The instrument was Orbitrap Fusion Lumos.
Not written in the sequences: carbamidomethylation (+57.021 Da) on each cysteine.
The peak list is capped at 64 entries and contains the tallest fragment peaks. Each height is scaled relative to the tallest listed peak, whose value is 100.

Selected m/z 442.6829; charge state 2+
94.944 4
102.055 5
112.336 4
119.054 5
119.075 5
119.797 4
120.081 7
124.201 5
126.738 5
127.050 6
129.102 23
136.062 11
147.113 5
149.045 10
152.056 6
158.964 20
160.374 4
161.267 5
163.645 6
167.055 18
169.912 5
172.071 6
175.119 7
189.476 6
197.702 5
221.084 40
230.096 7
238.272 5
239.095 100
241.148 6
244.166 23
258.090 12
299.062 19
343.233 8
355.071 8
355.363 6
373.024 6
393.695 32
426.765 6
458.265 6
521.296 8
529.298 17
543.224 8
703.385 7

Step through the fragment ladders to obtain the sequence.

The precursor, m/z 442.6829 with charge state 2+, has neutral mass 883.351 Da.

y ions in order from the C-terminus, measured from water plus a proton (19.018):
y1 147.113: +128.095 = K
y2 244.166: +97.053 = P
y3 343.233: +99.067 = V
y4 458.265: +115.032 = D
y5 529.298: +71.033 = A
Gap from the last y ion to MH+: 355.06 = a stretch that the mass alone does not identify

So far the sequence reads [gap 355.06]ADVPK, with masses in place of the unread parts.

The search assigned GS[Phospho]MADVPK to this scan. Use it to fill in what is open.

Gap 355.06 -> GS[Phospho]M (355.060)
Total: 883.351 Da calculated, 883.351 Da from the precursor.

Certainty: 0.99
Peak annotations:
y1: 147.11
y2: 244.17
y3: 343.23
y4: 458.27
y5: 529.30
y1-H2O: 129.10
b2-H3PO4: 127.05
b3-H3PO4: 258.09
b6-H3PO4: 543.22
precursor-H3PO4^2: 393.70